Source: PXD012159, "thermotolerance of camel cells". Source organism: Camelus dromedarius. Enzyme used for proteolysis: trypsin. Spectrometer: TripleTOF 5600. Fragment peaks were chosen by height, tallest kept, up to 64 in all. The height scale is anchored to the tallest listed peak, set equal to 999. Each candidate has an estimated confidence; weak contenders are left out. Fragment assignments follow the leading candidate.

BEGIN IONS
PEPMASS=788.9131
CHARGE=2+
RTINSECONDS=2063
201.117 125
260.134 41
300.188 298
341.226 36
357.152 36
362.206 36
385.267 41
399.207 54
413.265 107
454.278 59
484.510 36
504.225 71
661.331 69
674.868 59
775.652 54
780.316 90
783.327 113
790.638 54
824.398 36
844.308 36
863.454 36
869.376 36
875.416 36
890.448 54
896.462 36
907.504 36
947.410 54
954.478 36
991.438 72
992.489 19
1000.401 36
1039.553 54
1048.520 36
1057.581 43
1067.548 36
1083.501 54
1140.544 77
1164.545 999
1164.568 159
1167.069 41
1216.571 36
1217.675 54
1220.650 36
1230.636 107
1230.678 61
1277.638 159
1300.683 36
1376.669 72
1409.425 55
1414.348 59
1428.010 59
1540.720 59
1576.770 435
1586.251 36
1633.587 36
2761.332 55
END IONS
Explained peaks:
mz,ion
201.117,b2
300.188,b3
413.265,b4
504.225,int. PC(cam)FV
661.331,y6
890.448,y8-NH3
907.504,y8
1067.548,y9
1164.568,y10
1230.636,b11
1277.638,y11
1376.669,y12
Suggested sequence: TVVIPC(cam)FVSNIEAK
Assignment confidence: 99%
Matched intensity: 27%; Backbone bonds with an ion: 7 of 13; Protein match: Leukocyte surface antigen CD47 (Cadr_000000865, A0A5N4EIM9); Position in protein: 36-49; Organism: Camelus dromedarius